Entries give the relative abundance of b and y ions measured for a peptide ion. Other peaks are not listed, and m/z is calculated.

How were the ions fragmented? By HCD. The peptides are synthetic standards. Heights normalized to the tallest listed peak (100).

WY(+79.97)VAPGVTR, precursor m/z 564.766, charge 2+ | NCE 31
175.12 = 9% <y1>; 265.16 = 4% <y5++>; 276.17 = 6% <y2>
375.24 = 1% <y3>; 430.12 = 57% <b2>; 432.26 = 7% <y4>
529.18 = 26% <b3>; 529.31 = 100% <y5>; 600.22 = 12% <b4>
600.35 = 60% <y6>; 699.41 = 88% <y7>; 942.44 = 48% <y8>

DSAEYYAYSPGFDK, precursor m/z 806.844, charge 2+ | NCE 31
147.11 = 4% <y1>; 203.07 = 12% <b2>; 262.14 = 10% <y2>
274.10 = 17% <b3>; 403.15 = 36% <b4>; 409.21 = 6% <y3>
466.23 = 6% <y4>; 563.28 = 100% <y5>; 566.21 = 12% <b5>
650.31 = 51% <y6>; 729.27 = 3% <b6>; 800.31 = 4% <b7>
813.38 = 33% <y7>; 884.41 = 53% <y8>; 1047.48 = 54% <y9>
1210.54 = 29% <y10>; 1339.58 = 7% <y11>; 1410.62 = 2% <y12>

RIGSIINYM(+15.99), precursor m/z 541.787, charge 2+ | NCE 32
166.05 = 100% <y1>; 270.19 = 2% <b2>; 320.71 = 1% <b6++>
327.21 = 1% <b3>; 329.12 = 45% <y2>; 414.25 = 6% <b4>
443.16 = 5% <y3>; 459.26 = 2% <b8++>; 527.33 = 36% <b5>
640.41 = 39% <b6>; 754.46 = 72% <b7>; 917.52 = 20% <b8>

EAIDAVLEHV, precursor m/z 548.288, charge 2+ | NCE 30
118.09 = 5% <y1>; 201.09 = 52% <b2>; 255.15 = 63% <y2>
314.17 = 5% <b3>; 384.19 = 25% <y3>; 429.20 = 5% <b4>
448.25 = 7% <y8++>; 489.75 = 13% <b9++>; 497.27 = 64% <y4>
500.24 = 2% <b5>; 596.34 = 45% <y5>; 667.38 = 45% <y6>
782.40 = 100% <y7>; 895.49 = 25% <y8>; 966.53 = 4% <y9>

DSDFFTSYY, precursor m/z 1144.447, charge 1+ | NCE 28
182.08 = 4% <y1>; 203.07 = 11% <b2>; 318.09 = 100% <b3>
345.14 = 46% <y2>; 432.18 = 9% <y3>; 465.16 = 93% <b4>
533.22 = 13% <y4>; 612.23 = 59% <b5>; 680.29 = 7% <y5>
713.28 = 33% <b6>; 800.31 = 13% <b7>; 963.37 = 6% <b8>

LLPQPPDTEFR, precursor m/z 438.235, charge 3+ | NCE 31
175.12 = 35% <y1>; 226.12 = 100% <y3++>; 227.18 = 32% <b2>
322.19 = 57% <y2>; 382.68 = 5% <y6++>; 431.21 = 31% <y7++>
451.23 = 9% <y3>; 549.34 = 3% <b5>; 552.28 = 8% <y4>
667.30 = 6% <y5>; 764.36 = 17% <y6>; 861.41 = 26% <y7>